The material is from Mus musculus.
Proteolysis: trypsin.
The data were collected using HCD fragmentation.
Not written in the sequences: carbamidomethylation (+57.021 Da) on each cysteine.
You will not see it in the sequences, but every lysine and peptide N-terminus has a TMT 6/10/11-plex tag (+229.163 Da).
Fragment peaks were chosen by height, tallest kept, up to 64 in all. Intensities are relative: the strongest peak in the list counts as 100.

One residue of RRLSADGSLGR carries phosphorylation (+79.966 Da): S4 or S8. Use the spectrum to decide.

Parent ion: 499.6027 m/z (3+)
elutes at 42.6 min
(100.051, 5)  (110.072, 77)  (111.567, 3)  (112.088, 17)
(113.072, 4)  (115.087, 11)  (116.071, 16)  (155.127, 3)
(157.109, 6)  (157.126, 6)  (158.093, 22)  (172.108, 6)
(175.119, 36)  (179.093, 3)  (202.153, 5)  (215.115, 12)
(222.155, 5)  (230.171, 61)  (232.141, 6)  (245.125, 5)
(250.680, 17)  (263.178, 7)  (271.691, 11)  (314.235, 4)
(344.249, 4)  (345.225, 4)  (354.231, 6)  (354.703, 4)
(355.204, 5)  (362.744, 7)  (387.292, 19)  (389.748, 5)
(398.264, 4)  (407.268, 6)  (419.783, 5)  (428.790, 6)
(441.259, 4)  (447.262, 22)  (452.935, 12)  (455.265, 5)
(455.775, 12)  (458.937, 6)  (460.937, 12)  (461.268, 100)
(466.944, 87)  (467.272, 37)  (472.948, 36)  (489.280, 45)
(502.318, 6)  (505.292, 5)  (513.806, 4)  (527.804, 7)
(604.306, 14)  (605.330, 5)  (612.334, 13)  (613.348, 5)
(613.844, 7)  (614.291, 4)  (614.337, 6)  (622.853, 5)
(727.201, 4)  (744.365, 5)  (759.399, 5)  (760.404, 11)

Result: site S4, RRLS(ph)ADGSLGR. Modification at S4 explains y(5)+ at 489.280 and y(6)+ at 604.306; modification at S8 does not.

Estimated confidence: 99%
Fragment annotation: 112.088 [immonium R-NH3], 157.109 [y(1)-H2O+], 158.093 [y(1)-NH3+], 175.119 [y(1)+], 215.115 [y(2)-NH3+], 230.171 [whole tag], 232.141 [y(2)+], 263.178 [b(2)-NH3++], 271.691 [b(2)++], 345.225 [y(3)+], 362.744 [b(4)-H3PO4++], 398.264 [b(5)-H3PO4++], 455.775 [b(6)-H3PO4++], 466.944 [prec-H3PO4+++], 489.280 [y(5)+], 527.804 [b(8)-H3PO4++], 604.306 [y(6)+], 744.365 [y(8)-H3PO4+]